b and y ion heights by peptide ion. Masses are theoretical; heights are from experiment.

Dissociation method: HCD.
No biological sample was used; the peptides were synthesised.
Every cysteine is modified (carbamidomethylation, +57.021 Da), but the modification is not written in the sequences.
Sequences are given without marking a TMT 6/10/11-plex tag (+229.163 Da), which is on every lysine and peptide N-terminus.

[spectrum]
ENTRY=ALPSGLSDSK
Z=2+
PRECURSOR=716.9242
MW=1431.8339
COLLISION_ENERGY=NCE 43
m/z (Th)|RelativeIntensity|assignment
301.207|100|b1
376.276|9|y1
414.291|33|b2
463.308|33|y2
578.335|4|y3
598.376|2|b4
655.398|3|b5
665.367|6|y4
768.482|1|b6
778.451|1|y5
835.472|3|y6
922.504|4|y7
970.541|3|b8
1019.557|12|y8
1132.641|2|y9

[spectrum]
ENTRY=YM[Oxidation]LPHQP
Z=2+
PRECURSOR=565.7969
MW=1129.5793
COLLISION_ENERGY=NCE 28
m/z (Th)|RelativeIntensity|assignment
116.071|1|y1
244.129|3|y2
381.188|1|y3
444.236|39|b5++
478.241|2|y4
508.265|100|b6++
540.269|4|b2
653.353|13|b3
750.406|1|b4
887.465|19|b5

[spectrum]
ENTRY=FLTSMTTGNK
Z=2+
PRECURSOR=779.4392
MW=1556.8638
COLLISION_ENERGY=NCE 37
m/z (Th)|RelativeIntensity|assignment
376.276|36|y1
377.239|89|b1
490.319|94|y2
547.340|55|y3
591.370|53|b3
648.388|44|y4
678.402|50|b4
749.435|62|y5
809.443|39|b5
880.476|40|y6
910.491|39|b6
967.508|68|y7
1011.538|22|b7
1068.556|100|y8
1181.640|70|y9
1182.603|30|b9

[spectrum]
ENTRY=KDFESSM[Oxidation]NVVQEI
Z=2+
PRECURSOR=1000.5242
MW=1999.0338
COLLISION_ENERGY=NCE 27
m/z (Th)|RelativeIntensity|assignment
132.102|6|y1
261.145|2|y2
389.203|16|y3
488.271|7|y4
587.428|4|b1
650.336|3|b7++
702.455|13|b2
707.358|28|b8++
756.892|91|b9++
806.426|100|b10++
849.523|1|b3
870.456|86|b11++
934.977|79|b12++
978.566|7|b4
1065.598|2|b5
1152.630|3|b6
1299.666|3|b7
1413.708|3|b8
1512.777|8|b9
1611.845|8|b10

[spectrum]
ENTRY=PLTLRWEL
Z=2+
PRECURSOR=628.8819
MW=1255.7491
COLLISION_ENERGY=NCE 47
m/z (Th)|RelativeIntensity|assignment
132.102|16|y1
327.223|7|b1
405.774|20|b5++
440.307|70|b2
541.355|100|b3
603.325|19|y4
654.439|28|b4
716.409|9|y5
817.457|16|y6
930.541|10|y7

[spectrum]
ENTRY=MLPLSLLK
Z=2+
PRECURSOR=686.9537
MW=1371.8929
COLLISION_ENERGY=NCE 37
m/z (Th)|RelativeIntensity|assignment
361.211|86|b1
376.276|35|y1
450.310|3|y6++
474.295|82|b2
489.360|21|y2
506.852|2|y7++
571.348|3|b3
602.444|12|y3
684.432|10|b4
689.476|24|y4
771.464|13|b5
802.560|8|y5
884.548|11|b6
899.613|100|y6
997.632|9|b7
1012.697|21|y7

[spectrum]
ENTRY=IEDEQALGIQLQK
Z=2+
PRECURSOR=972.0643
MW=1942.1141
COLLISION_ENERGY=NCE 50
m/z (Th)|RelativeIntensity|assignment
343.254|47|b1
376.276|20|y1
472.297|34|b2
504.334|9|y2
587.324|100|b3
617.418|3|y3
716.366|35|b4
844.425|29|b5
915.462|11|b6
1028.546|2|b7
1085.568|2|b8

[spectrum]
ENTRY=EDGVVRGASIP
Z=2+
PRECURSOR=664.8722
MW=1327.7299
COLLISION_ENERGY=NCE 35
m/z (Th)|RelativeIntensity|assignment
116.071|47|y1
229.155|5|y2
359.213|20|b1
443.253|30|b6++
471.764|5|b7++
474.240|78|b2
507.283|7|b8++
531.261|7|b3
550.799|96|b9++
600.346|2|y6
607.341|100|b10++
630.330|25|b4
699.415|3|y7
729.398|26|b5
798.483|2|y8
855.505|72|y9
885.499|2|b6
970.532|19|y10
1013.558|2|b8
1100.590|12|b9
1213.674|7|b10

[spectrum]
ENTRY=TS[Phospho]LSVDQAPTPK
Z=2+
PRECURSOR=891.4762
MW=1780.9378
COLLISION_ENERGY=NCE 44
m/z (Th)|RelativeIntensity|assignment
331.218|31|b1
376.276|24|y1
473.328|100|y2
498.216|2|b2
574.376|6|y3
671.429|19|y4
742.466|4|y5
870.525|2|y6
985.552|1|y7

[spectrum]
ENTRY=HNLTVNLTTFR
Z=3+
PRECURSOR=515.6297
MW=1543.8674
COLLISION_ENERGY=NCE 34
m/z (Th)|RelativeIntensity|assignment
175.119|10|y1
184.118|1|b1++
241.140|71|b2++
297.682|49|b3++
322.187|6|y2
348.206|45|b4++
367.229|33|b1
397.740|9|b5++
423.235|24|y3
454.761|13|b6++
481.272|62|b2
511.303|6|b7++
524.283|71|y4
594.356|27|b3
637.367|37|y5
695.404|37|b4
751.410|100|y6
794.472|7|b5
850.478|44|y7
908.515|10|b6
951.526|18|y8

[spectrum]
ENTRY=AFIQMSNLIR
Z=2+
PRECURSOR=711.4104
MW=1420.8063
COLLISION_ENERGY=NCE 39
m/z (Th)|RelativeIntensity|assignment
175.119|100|y1
288.203|14|y2
301.207|52|b1
401.287|12|y3
448.276|55|b2
515.330|5|y4
561.360|44|b3
602.362|8|y5
689.418|67|b4
733.403|16|y6
820.459|21|b5
861.461|27|y7
907.491|19|b6
974.545|22|y8
1021.534|36|b7
1121.614|35|y9
1134.618|17|b8
1247.702|12|b9